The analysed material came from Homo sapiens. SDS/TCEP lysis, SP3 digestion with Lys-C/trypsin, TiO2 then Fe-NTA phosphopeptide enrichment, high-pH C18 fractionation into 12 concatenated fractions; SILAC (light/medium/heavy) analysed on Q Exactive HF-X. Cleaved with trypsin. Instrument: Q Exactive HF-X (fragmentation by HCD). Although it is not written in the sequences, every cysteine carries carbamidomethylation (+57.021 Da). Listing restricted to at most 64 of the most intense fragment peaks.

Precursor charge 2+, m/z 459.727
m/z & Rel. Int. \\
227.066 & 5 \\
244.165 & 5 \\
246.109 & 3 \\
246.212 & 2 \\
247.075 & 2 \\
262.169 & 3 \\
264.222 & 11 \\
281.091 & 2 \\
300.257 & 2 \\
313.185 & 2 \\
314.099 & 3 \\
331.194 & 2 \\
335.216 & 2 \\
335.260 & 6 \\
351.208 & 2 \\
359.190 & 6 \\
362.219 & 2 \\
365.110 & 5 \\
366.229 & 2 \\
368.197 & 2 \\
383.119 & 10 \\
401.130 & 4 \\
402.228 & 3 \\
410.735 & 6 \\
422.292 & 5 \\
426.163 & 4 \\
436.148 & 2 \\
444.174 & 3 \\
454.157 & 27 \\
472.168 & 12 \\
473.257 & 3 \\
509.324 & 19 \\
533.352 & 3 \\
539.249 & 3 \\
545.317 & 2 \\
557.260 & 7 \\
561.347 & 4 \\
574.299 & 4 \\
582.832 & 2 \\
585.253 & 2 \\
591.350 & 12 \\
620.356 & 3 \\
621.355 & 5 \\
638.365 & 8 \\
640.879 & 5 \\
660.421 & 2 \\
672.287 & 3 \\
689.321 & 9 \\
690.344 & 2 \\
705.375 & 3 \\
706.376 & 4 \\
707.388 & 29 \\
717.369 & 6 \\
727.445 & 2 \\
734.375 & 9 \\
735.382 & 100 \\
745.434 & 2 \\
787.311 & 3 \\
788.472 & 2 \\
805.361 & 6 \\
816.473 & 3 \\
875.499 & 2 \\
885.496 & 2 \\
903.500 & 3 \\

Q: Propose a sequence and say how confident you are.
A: LS[Phospho]ESSALK[Label:2H(4)]
Confidence: very strong, 99%

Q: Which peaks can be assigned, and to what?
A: 246.109 -> internal SSA, 246.212 -> y2-H2O, 264.222 -> y2, 281.091 -> b2, 335.260 -> y3, 422.292 -> y4, 509.324 -> y5, 557.260 -> b6-H3PO4, 620.356 -> y6-H2O, 638.365 -> y6, 707.388 -> y7-H3PO4, 805.361 -> y7